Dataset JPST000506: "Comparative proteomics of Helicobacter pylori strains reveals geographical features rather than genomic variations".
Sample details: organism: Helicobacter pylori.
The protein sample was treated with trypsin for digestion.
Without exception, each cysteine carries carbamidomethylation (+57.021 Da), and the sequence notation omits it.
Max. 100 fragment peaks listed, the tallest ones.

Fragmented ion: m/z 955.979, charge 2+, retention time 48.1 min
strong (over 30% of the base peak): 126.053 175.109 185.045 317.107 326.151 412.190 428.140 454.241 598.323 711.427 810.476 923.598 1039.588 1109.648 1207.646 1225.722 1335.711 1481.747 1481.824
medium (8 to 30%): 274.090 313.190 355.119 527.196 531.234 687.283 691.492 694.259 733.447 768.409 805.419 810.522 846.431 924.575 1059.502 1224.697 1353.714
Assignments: 317.107 -> b4, 412.190 -> b5-H2O, 598.323 -> y4, 687.283 -> b7, 711.427 -> y5, 810.476 -> y6, 846.431 -> y15-NH3 2+, 923.598 -> y7, 1109.648 -> y9, 1207.646 -> y10-NH3, 1224.697 -> y10, 1335.711 -> y11-NH3, 1481.747 -> y12
Peptide call: DSGGIEQDADIVLFLYR (99%)
PTMs: none
Calculated mass: 1909.9422 Da
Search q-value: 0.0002
Organism: Helicobacter pylori
Observed mass: 1909.943 Da
Residues the ladder does not order: D1-G4, E6-Q7, A9-D10, F14-R17